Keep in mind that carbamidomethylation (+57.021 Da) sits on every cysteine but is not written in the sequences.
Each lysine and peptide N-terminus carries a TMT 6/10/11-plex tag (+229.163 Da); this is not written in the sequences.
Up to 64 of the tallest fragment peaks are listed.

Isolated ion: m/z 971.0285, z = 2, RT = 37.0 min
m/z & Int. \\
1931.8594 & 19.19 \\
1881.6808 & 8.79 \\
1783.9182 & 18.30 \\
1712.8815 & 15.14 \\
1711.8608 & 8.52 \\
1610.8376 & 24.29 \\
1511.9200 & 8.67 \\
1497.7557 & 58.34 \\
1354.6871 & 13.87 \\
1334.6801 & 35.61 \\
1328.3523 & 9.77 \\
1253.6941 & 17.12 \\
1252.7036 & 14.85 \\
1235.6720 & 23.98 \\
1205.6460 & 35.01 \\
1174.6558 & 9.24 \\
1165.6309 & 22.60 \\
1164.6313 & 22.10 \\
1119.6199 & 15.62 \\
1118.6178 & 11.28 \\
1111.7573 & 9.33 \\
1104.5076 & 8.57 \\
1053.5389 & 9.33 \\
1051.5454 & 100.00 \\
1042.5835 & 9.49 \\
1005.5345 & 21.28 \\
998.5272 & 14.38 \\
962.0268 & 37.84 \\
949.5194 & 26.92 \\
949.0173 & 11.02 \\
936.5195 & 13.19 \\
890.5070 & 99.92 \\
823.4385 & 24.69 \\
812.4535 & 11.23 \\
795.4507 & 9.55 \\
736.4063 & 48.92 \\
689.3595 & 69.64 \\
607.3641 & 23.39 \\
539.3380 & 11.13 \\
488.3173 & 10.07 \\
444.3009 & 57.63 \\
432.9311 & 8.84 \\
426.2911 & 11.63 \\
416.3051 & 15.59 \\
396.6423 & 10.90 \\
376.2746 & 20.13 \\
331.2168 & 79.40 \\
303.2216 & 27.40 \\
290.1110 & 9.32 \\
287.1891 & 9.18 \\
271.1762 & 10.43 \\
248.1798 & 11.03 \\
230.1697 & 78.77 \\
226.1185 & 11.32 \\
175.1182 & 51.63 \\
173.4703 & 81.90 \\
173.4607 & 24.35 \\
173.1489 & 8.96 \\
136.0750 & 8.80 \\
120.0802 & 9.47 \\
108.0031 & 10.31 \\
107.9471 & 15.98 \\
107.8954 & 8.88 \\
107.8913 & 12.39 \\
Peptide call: TIYESLDLAW[+31.9898]SLLR (prob. 0.90)
Modified residues: dioxidation on W10 | Elemental formula: C86[13C]4H142N19[15N]O27 | Monoisotopic mass: 1940.0458 Da | Precursor mass error: -1.7 ppm | Backbone bonds with an ion: 11 of 13 | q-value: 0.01 | Source protein: Vacuolar proton pump subunit B (CTHT_0005300, G0RY39) | Protein positions: 447-460 | Protein's organism: Chaetomium thermophilum
Assigned peaks:
136.08: immonium Y
175.12: y1
230.17: intact tag
271.18: y2-NH3
290.11: int(AW[+31.9898])
303.22: a1
331.22: b1
416.31: a2
426.29: b2-H2O
444.30: b2
488.32: y4
607.36: b3
689.36: y5-NH3
736.41: b4
823.44: b5
890.51: y7
936.52: b6
962.03: p-H2O++
1005.53: y8
1051.55: b7
1118.62: y9
1119.62: y9 isotope
1164.63: b8
1165.63: b8 isotope
1205.65: y10
1235.67: b9
1334.68: y11
1497.76: y12
1610.84: y13

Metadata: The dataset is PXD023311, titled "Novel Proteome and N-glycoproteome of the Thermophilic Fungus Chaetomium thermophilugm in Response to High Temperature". The sample was obtained from Thermochaetoides thermophila. Proteolytic enzyme: trypsin. Which instrument and fragmentation? Q Exactive Plus and HCD.